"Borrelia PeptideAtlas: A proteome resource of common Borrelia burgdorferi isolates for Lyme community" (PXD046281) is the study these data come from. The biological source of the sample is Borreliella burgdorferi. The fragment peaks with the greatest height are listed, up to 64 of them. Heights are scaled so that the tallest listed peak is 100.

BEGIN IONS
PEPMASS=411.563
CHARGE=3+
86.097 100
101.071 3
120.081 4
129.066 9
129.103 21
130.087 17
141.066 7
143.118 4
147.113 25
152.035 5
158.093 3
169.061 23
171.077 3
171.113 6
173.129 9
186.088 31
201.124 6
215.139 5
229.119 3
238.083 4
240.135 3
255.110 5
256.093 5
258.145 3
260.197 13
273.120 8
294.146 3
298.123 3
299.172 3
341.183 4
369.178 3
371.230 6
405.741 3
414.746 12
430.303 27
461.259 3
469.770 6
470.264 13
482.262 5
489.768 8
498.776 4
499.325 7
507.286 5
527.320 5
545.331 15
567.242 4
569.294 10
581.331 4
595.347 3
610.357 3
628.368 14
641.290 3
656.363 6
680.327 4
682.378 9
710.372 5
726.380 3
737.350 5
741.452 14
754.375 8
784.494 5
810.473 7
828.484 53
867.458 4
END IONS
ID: GQILN[+0.9840]FEGIIK
Estimated probability: 85%
Next best: something else (confidence 15%)
PTMs: deamidation on N5
Calculated monoisotopic mass: 1231.6812 Da
What each peak is: 86.097: immonium L/I, 186.088: b(2), 430.303: y(4), 147.113: y(1), 169.061: b(2)-NH3, 129.103: y(1)-H2O, 130.087: y(1)-NH3, 260.197: y(2), 470.264: QILN[+0.9840] internal, 171.113: GI internal, 201.124: LN[+0.9840]-CO internal, 143.118: GI-CO internal, 120.081: immonium F, 101.071: immonium Q, 158.093: a(2), 299.172: b(3), 229.119: LN[+0.9840] internal